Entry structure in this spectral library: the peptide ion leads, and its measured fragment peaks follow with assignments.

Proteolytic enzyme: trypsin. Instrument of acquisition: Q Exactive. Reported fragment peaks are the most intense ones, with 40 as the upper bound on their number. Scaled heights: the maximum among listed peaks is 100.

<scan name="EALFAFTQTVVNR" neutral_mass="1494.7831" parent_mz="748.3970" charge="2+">
<masses>104.053 110.072 116.071 120.081 129.102 136.075 143.118 147.112 159.092 171.112 173.092 175.119 183.149 185.128 185.165 186.087 201.087 211.144 213.160 219.113 242.149 247.110 296.161 314.171 324.154 446.242 570.260 588.345 642.344 713.315 716.406 817.450 842.438 909.436 927.451 964.517 1002.521 1035.558 1073.553 1182.623</masses>
<heights>17 34 41 100 20 21 19 14 22 23 22 34 35 17 24 28 63 30 14 14 18 13 14 24 22 16 17 15 13 17 20 35 14 18 18 51 15 61 24 23</heights>
<ion>"" "" "" "imm. F" "" "" "" "" "" "" "a2" "y1" "" "int. AL" "" "" "b2" "" "" "int. FA" "" "" "b3-H2O" "b3" "" "" "" "y5" "" "" "y6" "y7" "" "" "" "y8" "" "y9" "" "y10"</ion>
</scan>
Posterior probability: 0.99

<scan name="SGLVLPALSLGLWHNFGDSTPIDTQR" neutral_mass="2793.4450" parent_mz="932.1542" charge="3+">
<masses>201.124 213.123 254.150 258.145 282.181 296.197 314.206 326.207 329.218 343.234 351.203 357.213 358.210 367.234 371.229 385.245 404.225 442.306 470.297 525.302 526.300 539.314 712.374 729.388 917.470 922.437 1022.496 1079.529 1089.522 1149.118 1155.076 1163.086 1219.648 1220.135 1220.620 1236.593 1350.627 1487.689 1673.770 1843.893</masses>
<heights>12 12 10 100 14 22 17 12 25 12 10 55 38 17 15 15 38 13 15 10 20 11 16 37 35 11 10 11 17 12 15 64 12 21 16 22 26 31 20 11</heights>
<ion>"int. LS" "" "" "b3" "int. LPA" "int. LSL-H2O" "int. LSL" "" "a4" "" "" "b4" "" "" "int. LSLG" "int. ALSL" "y3" "" "b5" "" "" "" "" "y6" "y8" "y16^2+" "y18^2+" "" "y10" "" "" "y21^2+" "" "" "" "y11" "y12" "y13" "y14" "y16"</ion>
</scan>
Posterior probability: 0.99

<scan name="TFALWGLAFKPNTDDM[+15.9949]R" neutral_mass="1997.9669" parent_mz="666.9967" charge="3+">
<masses>157.134 159.092 171.113 175.119 187.144 215.139 221.128 225.042 239.095 242.150 244.108 249.123 258.156 276.170 320.160 322.154 355.069 357.192 359.028 373.185 389.217 428.230 429.090 658.833 671.328 690.832 691.332 751.873 783.870 784.378 800.352 840.422 844.437 864.349 928.446 992.444 1075.514 1120.623 1139.499 1146.551</masses>
<heights>7 19 8 11 18 8 100 6 5 22 13 67 27 13 56 24 11 15 47 6 5 9 8 9 7 8 12 9 7 10 60 14 6 50 9 9 13 7 7 9</heights>
<ion>"" "imm. W" "int. GL" "y1" "" "" "a2" "" "" "int. GLA" "int. WG" "b2" "y2-CH4SO" "int. FK" "b3" "y2" "" "int. LWG" "" "y3-CH4SO" "int. GLAF" "int. ALWG" "" "y12-CH4SO^2+" "" "y12^2+" "y12^2+ M+1" "y13-CH4SO^2+" "y13^2+" "y13^2+ M+1" "y7-CH4SO" "y14^2+" "" "y7" "y8-CH4SO" "y8" "y9-CH4SO" "" "" "y10-CH4SO"</ion>
</scan>
Posterior probability: 0.99